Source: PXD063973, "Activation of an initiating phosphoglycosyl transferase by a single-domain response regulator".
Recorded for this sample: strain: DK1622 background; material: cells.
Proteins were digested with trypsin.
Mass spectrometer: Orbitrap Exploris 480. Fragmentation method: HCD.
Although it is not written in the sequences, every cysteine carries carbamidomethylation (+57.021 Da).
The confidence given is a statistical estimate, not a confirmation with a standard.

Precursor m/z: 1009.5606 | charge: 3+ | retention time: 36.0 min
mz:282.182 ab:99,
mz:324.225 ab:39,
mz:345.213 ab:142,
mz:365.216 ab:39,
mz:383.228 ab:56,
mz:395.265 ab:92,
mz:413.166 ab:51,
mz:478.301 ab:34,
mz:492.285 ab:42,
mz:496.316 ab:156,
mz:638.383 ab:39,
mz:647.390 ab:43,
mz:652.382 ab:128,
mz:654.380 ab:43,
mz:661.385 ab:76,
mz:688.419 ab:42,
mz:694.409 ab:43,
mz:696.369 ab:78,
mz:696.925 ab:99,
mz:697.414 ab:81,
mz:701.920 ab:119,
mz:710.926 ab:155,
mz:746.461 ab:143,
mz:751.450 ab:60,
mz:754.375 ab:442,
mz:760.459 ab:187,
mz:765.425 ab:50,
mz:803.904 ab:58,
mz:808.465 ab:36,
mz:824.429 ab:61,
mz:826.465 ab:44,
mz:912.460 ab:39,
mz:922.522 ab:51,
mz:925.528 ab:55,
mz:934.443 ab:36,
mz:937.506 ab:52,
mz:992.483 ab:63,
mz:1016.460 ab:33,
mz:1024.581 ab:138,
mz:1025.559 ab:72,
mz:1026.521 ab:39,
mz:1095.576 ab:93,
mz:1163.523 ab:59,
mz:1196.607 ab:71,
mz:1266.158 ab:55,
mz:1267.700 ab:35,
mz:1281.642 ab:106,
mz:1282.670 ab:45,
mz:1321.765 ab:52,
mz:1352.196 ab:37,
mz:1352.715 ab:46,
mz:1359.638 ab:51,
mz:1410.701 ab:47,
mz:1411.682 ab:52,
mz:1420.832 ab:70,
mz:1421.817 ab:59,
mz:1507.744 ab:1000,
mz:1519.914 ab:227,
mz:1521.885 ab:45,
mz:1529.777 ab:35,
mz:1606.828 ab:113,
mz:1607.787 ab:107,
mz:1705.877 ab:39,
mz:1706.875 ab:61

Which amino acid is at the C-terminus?
Lysine, i.e. K.

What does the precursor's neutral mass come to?
Take the m/z, subtract 1.00728, multiply what remains by 3, and you get 3025.660 Da.

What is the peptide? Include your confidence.
1) LPLATPTLDKATVVVPEGEASIQGFFPTK: probable

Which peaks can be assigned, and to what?
  282.18 internal PLA
  324.23 b3
  345.21 y3
  383.23 internal PLAT
  395.27 b4
  413.17 internal PEGE
  478.30 b5-H2O
  492.29 y4
  496.32 b5
  652.38 b13-H2O^2+
  661.39 b13^2+
  694.41 b7
  696.37 y6
  701.92 b14-H2O^2+
  710.93 b14^2+
  751.45 b15-H2O^2+
  754.38 y14^2+
  760.46 b15^2+
  803.90 y15^2+
  824.43 y7
  922.52 b9
  937.51 y8
  1095.58 y10
  1266.16 y24^2+
  1281.64 y12
  1321.77 b13
  1352.20 y26^2+
  1410.70 y13
  1420.83 b14
  1507.74 y14
  1519.91 b15
  1606.83 y15
  1705.88 y16
  1706.88 y16 iso1